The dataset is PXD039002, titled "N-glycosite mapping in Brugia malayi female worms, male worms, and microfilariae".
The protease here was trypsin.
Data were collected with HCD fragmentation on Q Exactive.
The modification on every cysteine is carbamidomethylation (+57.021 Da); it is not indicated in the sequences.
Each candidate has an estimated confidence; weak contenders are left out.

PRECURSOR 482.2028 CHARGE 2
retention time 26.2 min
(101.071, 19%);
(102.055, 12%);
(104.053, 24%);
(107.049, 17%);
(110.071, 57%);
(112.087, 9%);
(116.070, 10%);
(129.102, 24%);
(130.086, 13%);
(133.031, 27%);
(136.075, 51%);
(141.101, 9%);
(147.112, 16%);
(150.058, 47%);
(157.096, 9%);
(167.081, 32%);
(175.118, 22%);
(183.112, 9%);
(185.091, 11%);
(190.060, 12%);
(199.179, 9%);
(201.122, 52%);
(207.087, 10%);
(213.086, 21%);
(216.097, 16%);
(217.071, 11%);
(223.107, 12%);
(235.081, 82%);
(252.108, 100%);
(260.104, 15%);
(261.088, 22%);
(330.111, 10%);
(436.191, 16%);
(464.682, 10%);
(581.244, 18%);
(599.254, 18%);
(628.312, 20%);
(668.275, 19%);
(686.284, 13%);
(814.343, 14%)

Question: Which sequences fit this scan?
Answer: NHPSYSQM [almost certain]

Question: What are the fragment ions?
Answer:
101.071,Q immonium
104.053,M immonium
110.071,H immonium
136.075,Y immonium
150.058,y1
157.096,internal-PS-28
167.081,internal-PS-18
185.091,internal-PS
216.097,internal-SQ
235.081,b2-17
252.108,b2
260.104,y2-18
261.088,y2-17
436.191,b4
581.244,b5-18
599.254,b5
668.275,b6-18
686.284,b6
814.343,b7

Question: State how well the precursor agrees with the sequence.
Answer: Compared with the calculated m/z (482.2031), the error amounts to -0.6 ppm.

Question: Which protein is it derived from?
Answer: Linker histone H1 and H5 family protein (Bm2311, A0A5K1US30), residues 46 to 53 (other genes whose proteins hold it: 1).

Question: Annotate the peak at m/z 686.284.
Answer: The peak at m/z 686.284 is the ion b6, which here means the first 6 residues (NHPSYS), charge 1+.